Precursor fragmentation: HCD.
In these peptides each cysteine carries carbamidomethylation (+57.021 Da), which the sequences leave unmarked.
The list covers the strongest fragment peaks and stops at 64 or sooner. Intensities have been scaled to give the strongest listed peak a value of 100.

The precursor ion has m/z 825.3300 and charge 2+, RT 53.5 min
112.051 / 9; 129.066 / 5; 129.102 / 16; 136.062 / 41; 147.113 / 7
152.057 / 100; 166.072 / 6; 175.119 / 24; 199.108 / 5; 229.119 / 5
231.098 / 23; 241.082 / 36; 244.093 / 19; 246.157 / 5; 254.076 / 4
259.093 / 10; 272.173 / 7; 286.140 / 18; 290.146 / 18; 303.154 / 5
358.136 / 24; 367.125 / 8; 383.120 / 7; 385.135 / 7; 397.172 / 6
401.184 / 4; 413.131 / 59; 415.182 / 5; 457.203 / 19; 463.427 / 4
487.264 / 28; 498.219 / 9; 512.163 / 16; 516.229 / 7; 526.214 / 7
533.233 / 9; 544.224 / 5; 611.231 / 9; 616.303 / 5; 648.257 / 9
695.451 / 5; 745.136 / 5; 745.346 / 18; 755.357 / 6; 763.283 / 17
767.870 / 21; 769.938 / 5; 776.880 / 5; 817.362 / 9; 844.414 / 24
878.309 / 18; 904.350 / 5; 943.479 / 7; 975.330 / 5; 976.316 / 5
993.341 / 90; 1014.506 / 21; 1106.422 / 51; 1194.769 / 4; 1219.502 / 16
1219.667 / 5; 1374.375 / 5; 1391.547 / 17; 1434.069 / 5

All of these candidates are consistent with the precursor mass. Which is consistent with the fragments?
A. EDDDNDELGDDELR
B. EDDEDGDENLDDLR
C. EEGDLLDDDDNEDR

C, namely EEGDLLDDDDNEDR.

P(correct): 99%
Peak identities:
- 175.119: y1
- 290.146: y2
- 533.233: y4
- 648.257: y5
- 763.283: y6
- 878.309: y7
- 993.341: y8
- 1106.422: y9
- 1219.502: y10
- 1391.547: y12
- 259.093: b2
- 544.224: b5
- 975.330: y8-H2O
- 976.316: y8-NH3
- 241.082: b2-H2O
- 413.131: b4-H2O
- 526.214: b5-H2O
- 231.098: a2
- 516.229: a5
- 229.119: int. DL
- 244.093: int. NE
- 286.140: int. GDL
- 415.182: int. EGDL